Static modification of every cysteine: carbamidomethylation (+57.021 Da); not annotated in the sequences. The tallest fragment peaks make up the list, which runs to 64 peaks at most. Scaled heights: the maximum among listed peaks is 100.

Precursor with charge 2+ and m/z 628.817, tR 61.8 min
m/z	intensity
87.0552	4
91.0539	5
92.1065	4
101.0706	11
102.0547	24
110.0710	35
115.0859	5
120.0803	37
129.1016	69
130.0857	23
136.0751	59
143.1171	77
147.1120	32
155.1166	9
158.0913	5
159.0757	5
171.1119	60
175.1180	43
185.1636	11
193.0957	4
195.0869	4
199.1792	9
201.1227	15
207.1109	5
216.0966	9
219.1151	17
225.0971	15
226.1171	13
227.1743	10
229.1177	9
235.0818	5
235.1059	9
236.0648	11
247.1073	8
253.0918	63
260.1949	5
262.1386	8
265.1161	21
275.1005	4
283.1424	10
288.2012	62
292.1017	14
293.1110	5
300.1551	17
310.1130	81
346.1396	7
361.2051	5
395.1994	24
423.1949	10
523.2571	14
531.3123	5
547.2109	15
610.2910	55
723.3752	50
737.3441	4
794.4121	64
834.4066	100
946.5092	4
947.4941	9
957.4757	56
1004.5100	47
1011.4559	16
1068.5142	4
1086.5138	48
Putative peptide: AVEYALSQGYR (0.99)
Modifications: none
Chemical formula: C56H85N15O18
Explained intensity: 41%
Bond coverage: 8 of 10
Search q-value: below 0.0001
Residues the ladder does not order: A1-V2, G9-Y10
Identified fragments:
ion	m/z
imm Q	101.0706
imm E	102.0547
imm Y	136.0751
a2	143.1171
y1-NH3	158.0913
b2	171.1119
y1	175.1180
b3	300.1551
y3	395.1994
y4	523.2571
y5	610.2910
y6	723.3752
y7	794.4121
y8	957.4757
y9-H2O	1068.5142
y9	1086.5138

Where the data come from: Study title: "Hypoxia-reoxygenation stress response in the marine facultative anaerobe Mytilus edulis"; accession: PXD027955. The sample under study is from Mytilus edulis. Recorded for this sample: material: digestive gland mitochondria; extract: phosphoprotein enrichment; treatment: normoxic control. Digested with trypsin. Which instrument? Q Exactive.